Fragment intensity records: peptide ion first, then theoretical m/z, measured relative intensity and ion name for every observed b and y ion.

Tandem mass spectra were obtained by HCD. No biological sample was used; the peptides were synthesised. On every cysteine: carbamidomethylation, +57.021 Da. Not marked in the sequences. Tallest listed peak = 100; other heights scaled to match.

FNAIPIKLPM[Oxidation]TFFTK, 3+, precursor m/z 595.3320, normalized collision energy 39
(1338.749 2) = y11,
(1241.696 2) = y10,
(1128.612 7) = y9,
(1000.517 10) = y8,
(887.433 32) = y7,
(790.380 2) = y6,
(669.878 4) = y11(2+),
(643.345 7) = y5,
(621.352 1) = y10(2+),
(564.810 4) = y9(2+),
(543.293 1) = b5,
(542.297 7) = y4,
(444.220 6) = y7(2+),
(395.229 8) = y3,
(333.156 55) = b3,
(262.119 100) = b2,
(248.160 11) = y2,
(147.113 12) = y1

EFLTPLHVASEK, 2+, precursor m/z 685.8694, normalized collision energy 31
(1094.620 17) = y10,
(981.536 34) = y9,
(937.514 5) = b8,
(880.489 100) = y8,
(783.436 8) = y7,
(670.352 18) = y6,
(621.348 2) = y11(2+),
(547.814 3) = y10(2+),
(533.293 12) = y5,
(491.272 19) = y9(2+),
(440.748 28) = y8(2+),
(434.225 11) = y4,
(390.202 14) = b3,
(363.187 5) = y3,
(335.680 3) = y6(2+),
(277.118 55) = b2,
(276.155 1) = y2,
(147.113 7) = y1

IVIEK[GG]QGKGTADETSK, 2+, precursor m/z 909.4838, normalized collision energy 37
(1492.724 12) = y13,
(1363.681 13) = y12,
(993.485 70) = y10,
(936.463 9) = y9,
(808.368 50) = y8,
(803.408 16) = y14(2+),
(650.299 13) = y6,
(579.262 20) = y5,
(464.235 24) = y4,
(455.286 15) = b4,
(335.193 27) = y3,
(326.244 20) = b3,
(234.145 47) = y2,
(213.160 100) = b2,
(147.113 28) = y1

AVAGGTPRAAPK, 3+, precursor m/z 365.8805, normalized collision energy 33
(925.521 6) = y10,
(854.484 58) = y9,
(797.463 53) = y8,
(740.441 7) = y7,
(639.394 100) = y6,
(542.341 4) = y5,
(463.264 27) = y10(2+),
(427.746 34) = y9(2+),
(399.235 8) = y8(2+),
(370.724 2) = y7(2+),
(320.200 16) = y6(2+),
(315.203 6) = y3,
(244.166 93) = y2,
(242.150 2) = b3,
(171.113 69) = b2,
(147.113 33) = y1

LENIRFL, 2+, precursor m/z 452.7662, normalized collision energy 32
(791.441 59) = y6,
(773.430 9) = b6,
(662.398 100) = y5,
(626.362 3) = b5,
(548.355 12) = y4,
(435.271 12) = y3,
(357.177 3) = b3,
(313.685 1) = b5(2+),
(279.170 3) = y2,
(243.134 15) = b2,
(132.102 4) = y1

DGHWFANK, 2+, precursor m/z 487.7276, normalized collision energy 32
(828.342 6) = b7,
(802.399 3) = y6,
(714.299 33) = b6,
(665.341 62) = y5,
(643.262 37) = b5,
(496.194 39) = b4,
(479.261 31) = y4,
(430.214 17) = y7(2+),
(414.675 2) = b7(2+),
(401.703 46) = y6(2+),
(332.193 26) = y3,
(310.115 100) = b3,
(261.156 35) = y2,
(173.056 1) = b2,
(147.113 39) = y1

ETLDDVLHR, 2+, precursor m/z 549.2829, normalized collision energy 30
(968.516 6) = y8,
(923.447 4) = b8,
(867.468 62) = y7,
(754.384 100) = y6,
(639.357 48) = y5,
(574.235 3) = b5,
(524.330 34) = y4,
(484.762 23) = y8(2+),
(462.227 5) = b8(2+),
(434.238 35) = y7(2+),
(425.262 47) = y3,
(377.696 15) = y6(2+),
(320.182 11) = y5(2+),
(312.178 36) = y2,
(231.098 23) = b2,
(175.119 32) = y1

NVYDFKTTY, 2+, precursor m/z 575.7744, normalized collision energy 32
(1036.499 2) = y8,
(969.468 2) = b8,
(937.430 75) = y7,
(868.420 3) = b7,
(774.367 44) = y6,
(659.340 57) = y5,
(639.277 2) = b5,
(512.271 49) = y4,
(469.219 2) = y7(2+),
(384.177 6) = y3,
(377.182 12) = b3,
(283.129 16) = y2,
(214.119 100) = b2,
(182.081 32) = y1

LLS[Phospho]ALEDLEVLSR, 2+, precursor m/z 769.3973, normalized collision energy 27
(1311.619 27) = y11,
(1163.560 2) = b10,
(1144.621 16) = y10,
(1073.584 47) = y9,
(960.500 100) = y8,
(831.457 52) = y7,
(822.365 5) = b7,
(716.430 26) = y6,
(712.855 4) = y12(2+),
(603.346 29) = y5,
(578.295 5) = b5,
(537.295 2) = y9(2+),
(474.303 23) = y4,
(465.211 9) = b4,
(394.174 15) = b3,
(375.235 28) = y3,
(262.151 23) = y2,
(227.175 25) = b2,
(175.119 9) = y1